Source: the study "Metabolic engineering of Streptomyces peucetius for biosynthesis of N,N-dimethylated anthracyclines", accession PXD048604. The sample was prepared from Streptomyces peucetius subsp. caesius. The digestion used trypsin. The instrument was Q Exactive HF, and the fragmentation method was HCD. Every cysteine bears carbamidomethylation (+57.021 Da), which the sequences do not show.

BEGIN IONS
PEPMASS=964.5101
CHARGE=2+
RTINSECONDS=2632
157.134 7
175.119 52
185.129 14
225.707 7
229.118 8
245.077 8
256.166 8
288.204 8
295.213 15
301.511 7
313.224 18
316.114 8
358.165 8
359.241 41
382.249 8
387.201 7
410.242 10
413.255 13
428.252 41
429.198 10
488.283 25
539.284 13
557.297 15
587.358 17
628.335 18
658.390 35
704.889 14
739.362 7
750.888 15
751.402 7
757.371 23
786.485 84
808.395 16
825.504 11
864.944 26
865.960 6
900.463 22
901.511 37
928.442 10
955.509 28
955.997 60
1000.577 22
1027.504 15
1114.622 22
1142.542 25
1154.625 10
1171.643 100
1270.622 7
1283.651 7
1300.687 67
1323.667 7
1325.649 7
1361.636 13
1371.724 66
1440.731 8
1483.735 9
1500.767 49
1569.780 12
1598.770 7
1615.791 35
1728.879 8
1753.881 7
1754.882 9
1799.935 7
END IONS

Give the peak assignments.
157.134 internal AL-CO, 175.119 y1, 185.129 internal AL, 229.118 internal LD, 245.077 internal DE, 288.204 y2, 295.213 b3-H2O, 313.224 b3, 316.114 internal DEA, 358.165 internal LDE, 359.241 y3, 410.242 b4-H2O, 428.252 b4, 429.198 internal ALDE, 488.283 y4, 539.284 b5-H2O, 557.297 b5, 587.358 y5, 628.335 b6, 658.390 y6, 739.362 b7-H2O, 750.888 y14 2+, 757.371 b7, 786.485 y7, 808.395 y15 2+, 864.944 y16 2+, 900.463 y17 2+, 901.511 y8, 928.442 b9, 955.509 precursor-H2O 2+, 955.997 precursor-NH3 2+, 1000.577 y9, 1027.504 b10, 1114.622 y10, 1142.542 b11, 1154.625 y11-NH3, 1171.643 y11, 1270.622 b12, 1283.651 y12-NH3, 1300.687 y12, 1323.667 b13-H2O, 1371.724 y13, 1440.731 b14, 1483.735 y14-NH3, 1500.767 y14, 1569.780 b15, 1598.770 y15-NH3, 1615.791 y15, 1728.879 y16

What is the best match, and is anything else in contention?
- KALDEAEGNVDKAVEALR (very strong)